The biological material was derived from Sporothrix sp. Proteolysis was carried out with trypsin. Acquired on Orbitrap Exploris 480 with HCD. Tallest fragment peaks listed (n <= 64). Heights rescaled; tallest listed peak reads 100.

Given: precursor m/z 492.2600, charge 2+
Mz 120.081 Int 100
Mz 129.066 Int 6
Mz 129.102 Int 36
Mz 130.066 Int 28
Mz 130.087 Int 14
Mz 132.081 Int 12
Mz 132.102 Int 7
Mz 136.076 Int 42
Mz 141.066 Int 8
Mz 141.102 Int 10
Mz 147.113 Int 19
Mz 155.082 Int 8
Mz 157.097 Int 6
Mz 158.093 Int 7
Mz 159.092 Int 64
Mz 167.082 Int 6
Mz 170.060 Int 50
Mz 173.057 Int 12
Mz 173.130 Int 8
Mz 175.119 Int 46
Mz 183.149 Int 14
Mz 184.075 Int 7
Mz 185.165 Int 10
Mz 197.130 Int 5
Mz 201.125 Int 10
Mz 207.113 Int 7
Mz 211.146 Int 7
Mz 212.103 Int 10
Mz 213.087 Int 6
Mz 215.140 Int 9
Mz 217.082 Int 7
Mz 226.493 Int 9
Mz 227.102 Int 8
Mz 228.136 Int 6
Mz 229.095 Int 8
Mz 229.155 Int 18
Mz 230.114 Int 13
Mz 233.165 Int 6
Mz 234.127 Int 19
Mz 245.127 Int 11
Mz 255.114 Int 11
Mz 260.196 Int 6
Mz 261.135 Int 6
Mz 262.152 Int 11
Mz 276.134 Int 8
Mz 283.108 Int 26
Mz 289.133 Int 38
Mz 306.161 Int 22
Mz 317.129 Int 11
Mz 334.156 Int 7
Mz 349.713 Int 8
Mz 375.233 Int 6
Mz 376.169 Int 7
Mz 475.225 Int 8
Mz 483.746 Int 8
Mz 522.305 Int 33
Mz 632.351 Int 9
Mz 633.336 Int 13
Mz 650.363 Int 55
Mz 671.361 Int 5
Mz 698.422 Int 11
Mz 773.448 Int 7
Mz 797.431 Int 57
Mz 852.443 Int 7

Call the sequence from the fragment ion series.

The 2+ precursor at m/z 492.2600 corresponds to a neutral mass of 982.505 Da.

Take water plus a proton (19.018) as the start and read the y series from the C-terminus:
y1 175.119: +156.101 = R
y2 262.152: +87.033 = S
y3 375.233: +113.081 = L/I
y4 522.305: +147.072 = F
y5 650.363: +128.058 = Q
y6 797.431: +147.068 = F
Between the last y ion and the whole peptide (MH+): 186.08 = W

Sequence matched: WFQFLSR (theoretical mass 982.502 Da). These steps cannot tell L from I.

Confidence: 0.99
Peak identities:
120.081 → F immonium
158.093 → y1-NH3
159.092 → W immonium
173.130 → internal LS-CO
175.119 → y1
201.125 → internal LS
245.127 → y2-NH3
262.152 → y2
276.134 → internal FQ
306.161 → a2
334.156 → b2
375.233 → y3
483.746 → prec-NH3++
522.305 → y4
632.351 → y5-H2O
633.336 → y5-NH3
650.363 → y5
797.431 → y6